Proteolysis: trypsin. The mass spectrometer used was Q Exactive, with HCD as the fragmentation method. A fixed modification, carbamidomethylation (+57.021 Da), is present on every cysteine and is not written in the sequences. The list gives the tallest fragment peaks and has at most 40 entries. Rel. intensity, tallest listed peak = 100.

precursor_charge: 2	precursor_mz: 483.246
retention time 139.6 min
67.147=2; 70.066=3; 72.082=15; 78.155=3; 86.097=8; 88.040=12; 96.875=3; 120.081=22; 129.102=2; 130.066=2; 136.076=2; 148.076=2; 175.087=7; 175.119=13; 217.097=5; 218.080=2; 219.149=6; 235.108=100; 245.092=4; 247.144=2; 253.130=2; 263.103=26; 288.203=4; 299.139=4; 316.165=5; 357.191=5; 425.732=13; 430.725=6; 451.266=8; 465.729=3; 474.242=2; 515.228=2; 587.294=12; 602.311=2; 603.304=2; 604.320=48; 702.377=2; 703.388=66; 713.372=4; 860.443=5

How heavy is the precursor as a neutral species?
It comes to 964.477 Da, via (m/z − 1.00728) × 2.

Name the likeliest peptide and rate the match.
DFVH(ox)YLR
How sure: 0.90

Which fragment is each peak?
175.12 -> y1+, 288.20 -> y2+, 451.27 -> y3+, 604.32 -> y4+, 703.39 -> y5+, 425.73 -> y6++, 263.10 -> b2+, 515.23 -> b4+, 587.29 -> y4-NH3+, 245.09 -> b2-H2O+, 88.04 -> a1+, 235.11 -> a2+, 474.24 -> p-H2O++, 219.15 -> int. FV-CO, 247.14 -> int. FV, 253.13 -> int. VH(ox), 72.08 -> imm(V), 86.10 -> imm(L/I), 120.08 -> imm(F), 136.08 -> imm(Y)

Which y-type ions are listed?
y1, y2, y3, y4, y5 and y6.

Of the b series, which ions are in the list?
b2 and b4.

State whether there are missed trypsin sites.
No.